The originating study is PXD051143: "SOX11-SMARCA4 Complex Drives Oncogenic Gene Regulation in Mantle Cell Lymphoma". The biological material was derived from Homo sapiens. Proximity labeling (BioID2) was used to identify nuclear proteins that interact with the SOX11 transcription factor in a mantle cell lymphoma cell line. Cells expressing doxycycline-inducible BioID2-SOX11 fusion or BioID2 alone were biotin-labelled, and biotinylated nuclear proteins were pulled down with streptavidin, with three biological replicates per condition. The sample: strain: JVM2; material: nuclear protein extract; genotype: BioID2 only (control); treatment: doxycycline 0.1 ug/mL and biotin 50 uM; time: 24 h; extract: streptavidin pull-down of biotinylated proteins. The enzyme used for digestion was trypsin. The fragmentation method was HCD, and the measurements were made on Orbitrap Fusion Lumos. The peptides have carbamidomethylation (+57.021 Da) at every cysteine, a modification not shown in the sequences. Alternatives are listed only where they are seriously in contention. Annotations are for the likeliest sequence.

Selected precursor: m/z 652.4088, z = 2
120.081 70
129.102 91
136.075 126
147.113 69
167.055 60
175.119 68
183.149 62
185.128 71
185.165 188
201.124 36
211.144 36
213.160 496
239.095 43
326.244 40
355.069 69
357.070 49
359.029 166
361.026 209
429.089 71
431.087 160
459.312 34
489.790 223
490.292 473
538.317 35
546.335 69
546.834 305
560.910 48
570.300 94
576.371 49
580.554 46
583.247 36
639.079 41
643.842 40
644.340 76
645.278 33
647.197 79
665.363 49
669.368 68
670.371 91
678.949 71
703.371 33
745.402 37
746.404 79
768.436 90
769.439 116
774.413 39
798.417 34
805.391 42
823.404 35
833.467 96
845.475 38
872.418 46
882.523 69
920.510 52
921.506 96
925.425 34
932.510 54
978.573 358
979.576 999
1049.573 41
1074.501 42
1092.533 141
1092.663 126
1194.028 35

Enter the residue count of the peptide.
Length: 12 residues.

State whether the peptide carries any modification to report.
None to report.

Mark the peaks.
- y1 +K, 147.113
- y5, 570.300
- y6 +V, 669.368
- y7 +V, 768.436
- y9 +PL, 978.573
- y9++, 489.790
- y10++ +I, 546.335
- b2 +LV, 213.160
- b3 +I, 326.244
- y1-H2O, 129.102
- a2, 185.165

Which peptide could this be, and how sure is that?
LVIPLVVHSAQK
Confidence: 0.99
Not ruled out: none

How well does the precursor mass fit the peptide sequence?
By calculation the m/z is 652.4085, which means an error of +0.5 ppm.